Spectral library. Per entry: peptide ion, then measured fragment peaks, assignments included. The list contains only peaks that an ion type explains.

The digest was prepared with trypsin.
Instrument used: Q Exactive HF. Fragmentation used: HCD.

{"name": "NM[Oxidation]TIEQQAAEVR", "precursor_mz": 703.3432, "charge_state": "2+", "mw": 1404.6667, "peakList": [[175.119, 69, "y1"], [262.085, 74, "b2"], [272.125, 82, "internal AAE"], [274.187, 51, "y2"], [345.121, 38, "b3-H2O"], [801.419, 52, "y7"], [930.464, 100, "y8"], [1043.541, 44, "y9"], [1144.596, 68, "y10"]]}
Match probability: 99%

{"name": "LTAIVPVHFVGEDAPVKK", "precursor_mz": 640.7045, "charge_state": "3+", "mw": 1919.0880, "peakList": [[110.072, 73, "imm H"], [120.081, 67, "imm F"], [129.103, 100, "y1-H2O"], [130.086, 20, "y1-NH3"], [147.113, 39, "y1"], [157.134, 38, "internal AI-CO"], [173.092, 23, "internal TA"], [185.129, 40, "internal AI"], [187.144, 81, "a2"], [197.129, 98, "b2-H2O"], [215.139, 46, "b2"], [268.165, 67, "b3-H2O"], [275.207, 33, "y2"], [285.135, 17, "internal HF"], [286.176, 38, "b3"], [325.223, 15, "internal PVK"], [334.188, 28, "internal PVH"], [471.329, 34, "y4"], [481.255, 16, "internal PVHF"], [580.324, 23, "internal PVHFV"], [613.828, 51, "y11++"], [711.892, 84, "y13++"], [761.425, 37, "y14++"], [843.462, 41, "y8"], [942.522, 35, "y9"], [1089.592, 47, "y10"], [1226.656, 30, "y11"], [1422.774, 38, "y13"]]}
Match probability: 99%

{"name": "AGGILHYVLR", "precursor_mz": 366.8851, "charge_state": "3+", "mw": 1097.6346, "peakList": [[101.072, 40, "a2"], [110.072, 90, "imm H"], [129.067, 32, "b2"], [136.077, 32, "imm Y"], [143.119, 38, "internal GI-CO"], [158.094, 12, "a3"], [171.115, 12, "internal GI"], [175.121, 54, "y1"], [223.157, 8, "internal LH-CO"], [228.136, 47, "internal GGI"], [251.153, 30, "internal LH"], [271.179, 13, "y2-NH3"], [273.135, 12, "internal HY-CO"], [288.204, 13, "y2"], [301.132, 19, "internal HY"], [344.203, 94, "y5++"], [387.273, 23, "y3"], [400.199, 12, "internal HYV"], [400.745, 19, "y6++"], [485.797, 8, "y8++"], [486.298, 9, "y8++ isotope"], [514.311, 17, "y9++"], [550.340, 100, "y4"], [687.398, 82, "y5"], [800.482, 35, "y6"]]}
Match probability: 99%

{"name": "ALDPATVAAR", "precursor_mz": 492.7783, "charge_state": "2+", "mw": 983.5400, "peakList": [[112.087, 4, "imm R-NH3"], [141.103, 15, "internal PA-CO"], [157.134, 75, "a2"], [158.093, 6, "y1-NH3"], [169.098, 12, "internal PA"], [175.120, 27, "y1"], [183.113, 4, "internal TV-H2O"], [185.092, 6, "internal DP-CO"], [185.129, 34, "b2"], [201.124, 4, "internal TV"], [213.087, 4, "internal DP"], [270.146, 6, "internal PAT"], [300.156, 5, "b3"], [317.194, 7, "y3"], [334.200, 7, "y7-H2O++"], [343.204, 19, "y7++"], [416.264, 12, "y4"], [517.310, 36, "y5"], [588.348, 23, "y6"], [685.401, 100, "y7"], [800.430, 29, "y8"]]}
Match probability: 99%

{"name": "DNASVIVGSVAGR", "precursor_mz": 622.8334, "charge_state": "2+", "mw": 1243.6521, "peakList": [[175.119, 55, "y1"], [230.077, 71, "b2"], [258.144, 33, "internal ASV"], [301.115, 29, "b3"], [370.135, 41, "b4-H2O"], [546.300, 75, "y6"], [645.369, 70, "y7"], [758.451, 100, "y8"], [857.518, 30, "y9"], [944.550, 42, "y10"]]}
Match probability: 99%

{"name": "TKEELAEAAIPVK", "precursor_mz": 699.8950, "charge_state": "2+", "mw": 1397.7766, "peakList": [[102.056, 8, "imm E"], [129.102, 100, "y1-H2O"], [130.086, 11, "y1-NH3"], [147.113, 34, "y1"], [230.150, 9, "b2"], [343.233, 53, "y3"], [359.192, 7, "b3"], [672.366, 7, "b6"], [798.466, 8, "y8"], [911.543, 7, "y9"], [1040.584, 8, "y10"], [1169.638, 9, "y11"]]}
Match probability: 99%